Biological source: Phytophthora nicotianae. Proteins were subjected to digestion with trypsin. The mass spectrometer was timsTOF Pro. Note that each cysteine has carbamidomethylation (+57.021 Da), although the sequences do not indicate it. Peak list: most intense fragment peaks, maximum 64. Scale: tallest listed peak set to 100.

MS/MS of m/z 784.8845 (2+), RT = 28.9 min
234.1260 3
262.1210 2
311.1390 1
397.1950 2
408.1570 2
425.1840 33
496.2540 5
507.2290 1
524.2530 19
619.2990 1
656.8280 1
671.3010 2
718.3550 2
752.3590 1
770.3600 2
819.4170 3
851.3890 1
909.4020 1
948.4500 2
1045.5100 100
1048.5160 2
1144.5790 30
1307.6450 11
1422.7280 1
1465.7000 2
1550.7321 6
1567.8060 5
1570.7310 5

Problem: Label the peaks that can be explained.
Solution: 619.2990 y5 | 718.3550 y6 +V | 819.4170 y7 +T | 948.4500 y8 +E | 1045.5100 y9 +P | 1144.5790 y10 +V | 1307.6450 y11 +Y | 262.1210 b2 +NF | 425.1840 b3 +Y | 524.2530 b4 +V | 851.3890 b7 +PET | 408.1570 b3-NH3 | 507.2290 b4-NH3 | 234.1260 a2 | 397.1950 a3 | 496.2540 a4 | 311.1390 int(FY)

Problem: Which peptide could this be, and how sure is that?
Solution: NFYVPETVDEVEK
Assignment confidence: very high, 99%

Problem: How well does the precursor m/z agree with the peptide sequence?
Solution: By calculation the m/z is 784.8776, which means an error of +8.8 ppm.

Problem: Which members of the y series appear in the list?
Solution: y5, y6, y7, y8, y9, y10 and y11.